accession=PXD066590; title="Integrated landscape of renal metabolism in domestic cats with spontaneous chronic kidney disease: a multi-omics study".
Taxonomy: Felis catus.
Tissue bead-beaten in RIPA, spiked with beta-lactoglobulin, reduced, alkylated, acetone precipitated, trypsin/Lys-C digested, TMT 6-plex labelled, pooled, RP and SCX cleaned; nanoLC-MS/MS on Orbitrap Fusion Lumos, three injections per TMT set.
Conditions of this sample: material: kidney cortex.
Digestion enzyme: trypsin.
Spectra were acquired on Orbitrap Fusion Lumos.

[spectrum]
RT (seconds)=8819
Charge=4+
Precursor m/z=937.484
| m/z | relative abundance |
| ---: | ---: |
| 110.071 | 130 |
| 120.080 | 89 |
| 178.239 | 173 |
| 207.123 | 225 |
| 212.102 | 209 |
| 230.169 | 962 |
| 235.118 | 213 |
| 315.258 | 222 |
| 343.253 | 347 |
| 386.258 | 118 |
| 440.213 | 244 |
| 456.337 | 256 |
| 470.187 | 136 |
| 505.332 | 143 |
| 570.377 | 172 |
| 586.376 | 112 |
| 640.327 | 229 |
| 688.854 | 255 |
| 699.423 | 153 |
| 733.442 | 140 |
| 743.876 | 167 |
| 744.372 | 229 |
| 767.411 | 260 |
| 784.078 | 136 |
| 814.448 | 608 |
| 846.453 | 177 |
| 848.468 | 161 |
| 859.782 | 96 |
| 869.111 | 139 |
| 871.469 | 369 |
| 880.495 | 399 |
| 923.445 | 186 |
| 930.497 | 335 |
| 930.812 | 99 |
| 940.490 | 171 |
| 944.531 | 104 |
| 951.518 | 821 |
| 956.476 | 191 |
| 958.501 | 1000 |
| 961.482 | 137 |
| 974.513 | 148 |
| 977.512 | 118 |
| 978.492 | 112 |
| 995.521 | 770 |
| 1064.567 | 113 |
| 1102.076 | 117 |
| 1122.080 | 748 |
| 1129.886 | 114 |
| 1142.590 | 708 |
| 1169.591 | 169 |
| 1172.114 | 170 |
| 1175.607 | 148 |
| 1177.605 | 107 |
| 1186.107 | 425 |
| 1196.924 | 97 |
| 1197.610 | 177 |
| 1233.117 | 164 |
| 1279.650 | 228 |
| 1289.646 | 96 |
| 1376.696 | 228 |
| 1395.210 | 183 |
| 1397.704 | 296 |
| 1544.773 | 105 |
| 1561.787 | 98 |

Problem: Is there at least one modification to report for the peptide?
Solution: Yes, report a TMT 6/10/11-plex tag on the N-terminus, a TMT 6/10/11-plex tag on K13 and a TMT 6/10/11-plex tag on K23.

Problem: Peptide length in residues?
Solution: Residue count: 26.

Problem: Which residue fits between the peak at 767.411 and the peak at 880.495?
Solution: Peak-to-peak difference 113.084; matches leucine or isoleucine (L/I), residue mass 113.084.

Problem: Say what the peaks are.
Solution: 110.07: Imm-H | 120.08: Imm-F | 207.12: PH-CO internal | 212.10: PN internal | 230.17: whole tag | 235.12: PH internal | 315.26: a1 | 343.25: b1 | 440.21: PNLD internal | 456.34: b2 | 470.19: PEDQ internal | 505.33: FK[TMT6plex] internal | 570.38: b3 | 586.38: DIK[TMT6plex] internal | 640.33: y8++ | 688.85: y9++ | 699.42: b4 | 733.44: LDFK[TMT6plex] internal | 743.88: y10-H2O++ | 744.37: y10-NH3++ | 767.41: y4 | 784.08: y15+++ | 814.45: b5 | 869.11: b19+++ | 871.47: b6 | 880.50: y5 | 923.45: y13++ | 940.49: b7-H2O | 944.53: PNLDFK[TMT6plex] internal | 951.52: b13++ | 956.48: b21+++ | 958.50: b7 | 977.51: y6-H2O | 978.49: y21+++ | 995.52: y6 | 1064.57: b15++ | 1102.08: y14++ | 1122.08: b16++ | 1142.59: y7 | 1169.59: b9 | 1175.61: y15++ | 1177.61: b17-NH3++ | 1186.11: b17++ | 1233.12: y16++ | 1279.65: y8 | 1376.70: y9 | 1395.21: y19++ | 1397.70: b11 | 1544.77: b12

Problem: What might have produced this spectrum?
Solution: [TMT6plex]-ILNEDGSPNLDFK[TMT6plex]PEDQPHFDIK[TMT6plex]DEF
Certainty: 0.99
Runners-up: none

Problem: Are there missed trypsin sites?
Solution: 1 in total, after K23.

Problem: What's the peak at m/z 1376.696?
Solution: The peak at m/z 1376.696 is y9: the last 9 residues (PHFDIKDEF), charge 1+.

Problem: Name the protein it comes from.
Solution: Cytochrome b5 heme-binding domain-containing protein (NENF, A0ABI7W6Z4), residues 156 to 181.

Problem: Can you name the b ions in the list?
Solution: b1, b2, b3, b4, b5, b6, b7, b9, b11, b12, b13, b15, b16, b17, b19 and b21.